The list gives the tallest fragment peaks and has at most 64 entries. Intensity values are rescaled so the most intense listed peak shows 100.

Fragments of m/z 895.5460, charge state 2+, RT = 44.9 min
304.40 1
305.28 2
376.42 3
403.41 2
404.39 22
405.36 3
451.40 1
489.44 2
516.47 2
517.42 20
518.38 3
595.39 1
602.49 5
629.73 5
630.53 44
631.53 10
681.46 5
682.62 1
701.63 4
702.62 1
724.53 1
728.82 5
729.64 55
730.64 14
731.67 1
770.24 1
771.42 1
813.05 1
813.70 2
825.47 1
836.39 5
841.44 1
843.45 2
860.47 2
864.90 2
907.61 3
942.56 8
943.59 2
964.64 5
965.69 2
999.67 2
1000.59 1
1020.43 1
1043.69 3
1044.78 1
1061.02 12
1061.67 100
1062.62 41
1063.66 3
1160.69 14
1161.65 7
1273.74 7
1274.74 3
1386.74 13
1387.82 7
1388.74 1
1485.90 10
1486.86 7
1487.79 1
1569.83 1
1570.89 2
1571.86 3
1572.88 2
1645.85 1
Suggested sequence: [+304.2054]-VLLVPGPEK[+304.2054]ET, probability 99%
Modifications: an iTRAQ 8-plex tag on the N-terminus and an iTRAQ 8-plex tag on K9; Monoisotopic mass: 1789.0811 Da; Share of listed intensity explained: 80%; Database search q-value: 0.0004; Protein match: Synaptic vesicle membrane protein VAT-1 homolog (Vat1, Q3MIE4); Residues: 394-404; Measured neutral mass: 1789.077 Da; Stretches of unproven order: P7-E8, K9-T11
Fragment annotation:
304.40 1 ?
305.28 2 ?
376.42 3 a1
403.41 2 ?
404.39 22 b1
405.36 3 b1 13C
451.40 1 ?
489.44 2 a2
516.47 2 ?
517.42 20 b2
518.38 3 b2 13C
595.39 1 ?
602.49 5 a3
629.73 5 ?
630.53 44 b3
631.53 10 b3 13C
681.46 5 y3
682.62 1 y3 13C
701.63 4 a4
702.62 1 ?
724.53 1 ?
728.82 5 ?
729.64 55 b4
730.64 14 b4 13C
731.67 1 ?
770.24 1 ?
771.42 1 ?
813.05 1 ?
813.70 2 ?
825.47 1 ?
836.39 5 ?
841.44 1 ?
843.45 2 ?
860.47 2 ?
864.90 2 ?
907.61 3 y5
942.56 8 ?
943.59 2 ?
964.64 5 y6
965.69 2 y6 13C
999.67 2 ?
1000.59 1 ?
1020.43 1 ?
1043.69 3 y7-H2O
1044.78 1 y7-H2O 13C
1061.02 12 ?
1061.67 100 y7
1062.62 41 y7 13C
1063.66 3 ?
1160.69 14 y8
1161.65 7 y8 13C
1273.74 7 y9
1274.74 3 y9 13C
1386.74 13 y10
1387.82 7 y10 13C
1388.74 1 ?
1485.90 10 ?
1486.86 7 ?
1487.79 1 ?
1569.83 1 ?
1570.89 2 ?
1571.86 3 ?
1572.88 2 ?
1645.85 1 ?

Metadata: The sample was obtained from Rattus rattus. Sample details: material: INS-1E insulinoma cells; strain: INS-1E. Digestion protease: trypsin. Spectra from LTQ Orbitrap Velos, fragmentation method CID. The fragment scans are low resolution (about ±0.5 m/z).